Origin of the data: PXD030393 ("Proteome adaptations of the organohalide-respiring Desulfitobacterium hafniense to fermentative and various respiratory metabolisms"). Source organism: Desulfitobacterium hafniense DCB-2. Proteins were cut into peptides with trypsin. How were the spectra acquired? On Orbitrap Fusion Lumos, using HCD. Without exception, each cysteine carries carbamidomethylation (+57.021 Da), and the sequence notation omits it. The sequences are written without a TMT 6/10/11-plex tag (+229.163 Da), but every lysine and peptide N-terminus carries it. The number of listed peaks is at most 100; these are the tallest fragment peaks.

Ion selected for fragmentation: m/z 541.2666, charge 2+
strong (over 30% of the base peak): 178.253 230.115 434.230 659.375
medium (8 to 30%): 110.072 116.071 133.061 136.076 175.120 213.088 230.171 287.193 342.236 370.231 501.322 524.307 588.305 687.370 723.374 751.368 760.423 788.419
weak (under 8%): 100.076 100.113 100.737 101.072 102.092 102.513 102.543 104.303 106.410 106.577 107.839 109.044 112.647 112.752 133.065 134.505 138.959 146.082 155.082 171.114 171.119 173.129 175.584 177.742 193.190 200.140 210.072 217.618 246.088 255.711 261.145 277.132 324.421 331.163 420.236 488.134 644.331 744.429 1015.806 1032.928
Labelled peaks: {"y1": 133.061, "Y immonium": 136.076, "y2-NH3": 213.088, "y2": 230.115, "cleaved tag": 230.171, "b1": 287.193, "y3": 331.163, "b2-CH4SO": 370.231, "b2": 434.230, "b4-CH4SO": 524.307, "b4": 588.305, "b5-CH4SO": 687.370, "a5": 723.374, "b5": 751.368, "b6-CH4SO": 788.419}
ID: GM(+15.99)PGYTPN, 98%
Modified residues: oxidation on M2
Molecular formula: C44[13C]4H73N10[15N]O15S
Calculated monoisotopic mass: 1080.5113 Da
Precursor error: +6.8 ppm
Matched intensity: 49%
Bond coverage: 6 of 7
Protein match: Glycerol operon regulatory protein (Dhaf_4386, B8FVI9)
Residues: 162-169
Residues whose order the peaks leave open: P3-G4